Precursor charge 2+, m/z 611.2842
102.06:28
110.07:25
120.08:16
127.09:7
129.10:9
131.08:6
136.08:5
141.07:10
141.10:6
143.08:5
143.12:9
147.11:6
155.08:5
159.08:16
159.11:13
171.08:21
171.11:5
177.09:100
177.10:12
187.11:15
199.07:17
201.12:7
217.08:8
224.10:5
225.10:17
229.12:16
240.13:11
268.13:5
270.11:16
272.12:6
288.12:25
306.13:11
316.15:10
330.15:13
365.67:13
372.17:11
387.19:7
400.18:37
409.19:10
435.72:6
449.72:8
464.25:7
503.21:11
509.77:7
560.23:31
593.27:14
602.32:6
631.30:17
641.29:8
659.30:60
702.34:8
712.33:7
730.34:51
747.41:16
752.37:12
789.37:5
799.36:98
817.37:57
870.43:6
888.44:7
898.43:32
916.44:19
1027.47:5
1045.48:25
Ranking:
1) HSFMGVASVESA [0.99]
Calculated mass: 1220.5496 Da; Share of listed intensity explained: 81%; Bond coverage: 9 of 11; Specificity: one end was not made by the enzyme; Order not fixed by the main ion series: H1-S2, S11-A12
Annotated peaks: {"y2": 177.09, "b8-H2O": 799.36, "b6": 659.30, "b8": 817.37, "b7": 730.34, "b8-H2O²⁺": 400.18, "b9-H2O": 898.43, "b5": 560.23, "imm. E": 102.06, "b10": 1045.48, "imm. H": 110.07, "y3-H2O": 288.12, "b9": 916.44, "int. ES-H2O": 199.07, "a6": 631.30, "b2": 225.10, "imm. F": 120.08, "y2-H2O": 159.08, "int. VE": 229.12, "int. SV": 187.11, "b7²⁺": 365.67, "int. SV-CO": 159.11, "b6²⁺": 330.15, "b4": 503.21, "y3": 306.13, "b3": 372.17, "b8²⁺": 409.19, "int. SVE": 316.15, "int. VA-CO": 143.12, "int. ES": 217.08, "a7": 702.34, "b9-H2O²⁺": 449.72, "b6-H2O": 641.29, "y4-H2O": 387.19, "int. VE-CO": 201.12, "a9": 888.44, "b7-H2O": 712.33, "a8": 789.37, "b10-H2O": 1027.47, "int. VA": 171.11}

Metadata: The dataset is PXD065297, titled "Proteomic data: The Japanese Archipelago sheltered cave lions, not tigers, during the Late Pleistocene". Sample conditions: organism: Panthera tigris; material: bone; setting: modern museum specimen; extract: ammonium bicarbonate extraction, trypsin digestion. Protein cleavage by trypsin. Peptides were fragmented with HCD and the spectra were recorded on Orbitrap Exploris 480.